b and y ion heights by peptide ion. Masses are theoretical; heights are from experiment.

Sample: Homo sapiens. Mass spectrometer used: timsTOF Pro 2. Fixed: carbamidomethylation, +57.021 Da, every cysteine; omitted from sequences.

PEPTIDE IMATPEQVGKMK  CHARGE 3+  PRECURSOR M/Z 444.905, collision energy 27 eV
mz 245.1318 intensity 11 <b(2)> | mz 316.1689 intensity 70 <b(3)> | mz 417.2166 intensity 36 <b(4)> | mz 458.7497 intensity 67 <y(8)(2+)> | mz 463.2697 intensity 100 <y(4)> |
mz 509.2735 intensity 84 <y(9)(2+)> | mz 562.3381 intensity 38 <y(5)> | mz 610.3123 intensity 36 <y(11)(2+)> | mz 690.3967 intensity 31 <y(6)> | mz 819.4393 intensity 10 <y(7)> |
mz 916.4921 intensity 66 <y(8)>

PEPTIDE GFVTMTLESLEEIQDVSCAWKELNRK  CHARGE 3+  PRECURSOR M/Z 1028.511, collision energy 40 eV
mz 304.1656 intensity 90 <b(3)> | mz 405.2133 intensity 60 <b(4)> | mz 536.2537 intensity 61 <b(5)> | mz 646.3324 intensity 98 <y(10)(2+)> | mz 659.3835 intensity 58 <y(5)> |
mz 695.8666 intensity 73 <y(11)(2+)> | mz 879.4280 intensity 50 <b(8)> | mz 938.4727 intensity 100 <y(15)(2+)> | mz 966.4601 intensity 62 <b(9)> | mz 1002.9940 intensity 85 <y(16)(2+)> |
mz 1167.5734 intensity 100 <y(19)(2+)> | mz 1224.1154 intensity 94 <y(20)(2+)> | mz 1274.6393 intensity 59 <y(21)(2+)> | mz 1291.6576 intensity 91 <y(10)> | mz 1390.6833 intensity 43 <y(23)(2+)> |
mz 1391.1592 intensity 55 <b(24)(2+)>

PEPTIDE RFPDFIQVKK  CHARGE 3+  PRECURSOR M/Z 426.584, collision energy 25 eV
mz 374.2762 intensity 65 <y(3)> | mz 381.7473 intensity 66 <y(6)(2+)> | mz 502.3347 intensity 45 <y(4)> | mz 516.2565 intensity 58 <b(4)> | mz 566.3191 intensity 100 <b(9)(2+)> |
mz 615.4188 intensity 20 <y(5)> | mz 663.3250 intensity 63 <b(5)> | mz 776.4090 intensity 35 <b(6)>

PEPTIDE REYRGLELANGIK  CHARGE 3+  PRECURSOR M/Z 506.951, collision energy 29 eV
mz 317.2183 intensity 23 <y(3)> | mz 331.6721 intensity 36 <b(5)(2+)> | mz 452.7354 intensity 36 <b(7)(2+)> | mz 457.7689 intensity 26 <y(9)(2+)> | mz 502.2984 intensity 27 <y(5)> |
mz 509.2774 intensity 46 <b(8)(2+)> | mz 544.7960 intensity 50 <b(9)(2+)> | mz 601.8174 intensity 40 <b(10)(2+)> | mz 605.3154 intensity 7 <b(4)> | mz 615.3824 intensity 25 <y(6)> |
mz 630.3282 intensity 100 <b(11)(2+)> | mz 662.3369 intensity 32 <b(5)> | mz 686.8702 intensity 64 <b(12)(2+)> | mz 744.4250 intensity 25 <y(7)> | mz 904.4636 intensity 25 <b(7)> |
mz 914.5306 intensity 29 <y(9)> | mz 1088.5847 intensity 20 <b(9)> | mz 1259.6492 intensity 17 <b(11)>

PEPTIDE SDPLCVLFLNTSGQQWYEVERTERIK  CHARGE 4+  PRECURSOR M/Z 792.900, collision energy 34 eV
mz 413.2031 intensity 50 <b(4)> | mz 466.2696 intensity 41 <y(7)(2+)> | mz 573.2337 intensity 15 <b(5)> | mz 646.3882 intensity 32 <y(5)> | mz 661.8568 intensity 40 <y(10)(2+)> |
mz 672.3021 intensity 71 <b(6)> | mz 754.8964 intensity 36 <y(11)(2+)> | mz 785.3862 intensity 48 <b(7)> | mz 818.9257 intensity 60 <y(12)(2+)> | mz 882.9550 intensity 58 <y(13)(2+)> |
mz 911.4658 intensity 100 <y(14)(2+)> | mz 932.4546 intensity 65 <b(8)> | mz 954.9818 intensity 69 <y(15)(2+)> | mz 1005.5056 intensity 24 <y(16)(2+)> | mz 1030.6003 intensity 25 <y(8)> |
mz 1045.5387 intensity 28 <b(9)> | mz 1062.5271 intensity 34 <y(17)(2+)> | mz 1119.0691 intensity 23 <y(18)(2+)> | mz 1159.5817 intensity 16 <b(10)> | mz 1192.6033 intensity 41 <y(19)(2+)> |
mz 1249.1454 intensity 33 <y(20)(2+)> | mz 1260.6293 intensity 22 <b(11)> | mz 1532.7413 intensity 25 <b(14)>

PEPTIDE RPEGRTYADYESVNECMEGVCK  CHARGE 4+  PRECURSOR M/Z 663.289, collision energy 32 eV
mz 307.1435 intensity 29 <y(2)> | mz 349.1906 intensity 29 <b(6)(2+)> | mz 383.2037 intensity 20 <b(3)> | mz 442.1772 intensity 13 <y(7)(2+)> | mz 463.2333 intensity 28 <y(4)> |
mz 506.6985 intensity 28 <y(8)(2+)> | mz 523.7543 intensity 30 <b(9)(2+)> | mz 563.7199 intensity 19 <y(9)(2+)> | mz 592.2759 intensity 12 <y(5)> | mz 605.2860 intensity 32 <b(10)(2+)> |
mz 613.2542 intensity 31 <y(10)(2+)> | mz 656.7701 intensity 2 <y(11)(2+)> | mz 669.8073 intensity 35 <b(11)(2+)> | mz 713.3233 intensity 55 <b(12)(2+)> | mz 723.3164 intensity 42 <y(6)> |
mz 762.8575 intensity 100 <b(13)(2+)> | mz 819.8790 intensity 62 <b(14)(2+)> | mz 860.4373 intensity 5 <b(7)> | mz 883.3470 intensity 50 <y(7)> | mz 884.4003 intensity 22 <b(15)(2+)> |
mz 931.4744 intensity 28 <b(8)> | mz 964.4156 intensity 20 <b(16)(2+)> | mz 1012.3896 intensity 17 <y(8)> | mz 1029.9358 intensity 29 <b(17)(2+)> | mz 1126.4326 intensity 25 <y(9)> |
mz 1312.5331 intensity 21 <y(11)>

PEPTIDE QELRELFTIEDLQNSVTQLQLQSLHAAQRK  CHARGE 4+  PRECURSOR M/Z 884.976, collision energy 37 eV
mz 385.2138 intensity 41 <b(6)(2+)> | mz 458.7480 intensity 64 <b(7)(2+)> | mz 502.3096 intensity 23 <y(4)> | mz 509.2718 intensity 65 <b(8)(2+)> | mz 519.7938 intensity 42 <y(9)(2+)> |
mz 527.2936 intensity 21 <b(4)> | mz 565.8138 intensity 16 <b(9)(2+)> | mz 573.3467 intensity 17 <y(5)> | mz 630.3351 intensity 39 <b(10)(2+)> | mz 656.3362 intensity 28 <b(5)> |
mz 687.8486 intensity 78 <b(11)(2+)> | mz 696.9072 intensity 52 <y(12)(2+)> | mz 744.3907 intensity 60 <b(12)(2+)> | mz 760.9364 intensity 31 <y(13)(2+)> | mz 808.4199 intensity 27 <b(13)(2+)> |
mz 811.4603 intensity 52 <y(14)(2+)> | mz 860.9945 intensity 45 <y(15)(2+)> | mz 865.4414 intensity 36 <b(14)(2+)> | mz 904.5105 intensity 100 <y(16)(2+)> | mz 908.9574 intensity 47 <b(15)(2+)> |
mz 910.5217 intensity 23 <y(8)> | mz 916.4887 intensity 44 <b(7)> | mz 961.5320 intensity 78 <y(17)(2+)> | mz 1017.5364 intensity 46 <b(8)> | mz 1025.5613 intensity 33 <y(18)(2+)> |
mz 1038.5803 intensity 24 <y(9)> | mz 1082.1033 intensity 45 <y(19)(2+)> | mz 1130.6205 intensity 31 <b(9)> | mz 1139.6167 intensity 44 <y(20)(2+)> | mz 1193.6161 intensity 44 <b(20)(2+)> |
mz 1204.1381 intensity 20 <y(21)(2+)> | mz 1259.6631 intensity 25 <b(10)> | mz 1260.6801 intensity 28 <y(22)(2+)> | mz 1374.6899 intensity 19 <b(11)> | mz 1487.7740 intensity 33 <b(12)>

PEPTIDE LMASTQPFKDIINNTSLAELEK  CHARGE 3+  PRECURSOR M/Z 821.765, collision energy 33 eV
mz 245.1318 intensity 44 <b(2)> | mz 276.1554 intensity 5 <y(2)> | mz 316.1689 intensity 15 <b(3)> | mz 389.2395 intensity 24 <y(3)> | mz 403.2010 intensity 26 <b(4)> |
mz 504.2487 intensity 39 <b(5)> | mz 518.2820 intensity 42 <y(4)> | mz 559.7880 intensity 50 <y(10)(2+)> | mz 560.2788 intensity 60 <b(10)(2+)> | mz 589.3192 intensity 12 <y(5)> |
mz 616.3301 intensity 82 <y(11)(2+)> | mz 616.8208 intensity 42 <b(11)(2+)> | mz 632.3073 intensity 50 <b(6)> | mz 673.3629 intensity 50 <b(12)(2+)> | mz 702.4033 intensity 21 <y(6)> |
mz 729.3600 intensity 31 <b(7)> | mz 730.3843 intensity 44 <b(13)(2+)> | mz 730.3856 intensity 37 <y(13)(2+)> | mz 787.4058 intensity 47 <b(14)(2+)> | mz 789.4352 intensity 43 <y(7)> |
mz 837.9296 intensity 21 <b(15)(2+)> | mz 867.9673 intensity 41 <y(15)(2+)> | mz 876.4284 intensity 25 <b(8)> | mz 881.4456 intensity 44 <b(16)(2+)> | mz 890.4829 intensity 31 <y(8)> |
mz 916.4937 intensity 100 <y(16)(2+)> | mz 973.5062 intensity 23 <b(18)(2+)> | mz 1004.5234 intensity 20 <b(9)> | mz 1004.5259 intensity 37 <y(9)> | mz 1031.0468 intensity 49 <y(18)(2+)> |
mz 1074.5627 intensity 33 <y(19)(2+)> | mz 1110.0813 intensity 44 <y(20)(2+)> | mz 1118.5688 intensity 36 <y(10)> | mz 1119.5503 intensity 29 <b(10)> | mz 1175.6016 intensity 25 <y(21)(2+)> |
mz 1231.6528 intensity 21 <y(11)> | mz 1232.6344 intensity 22 <b(11)> | mz 1345.7184 intensity 35 <b(12)>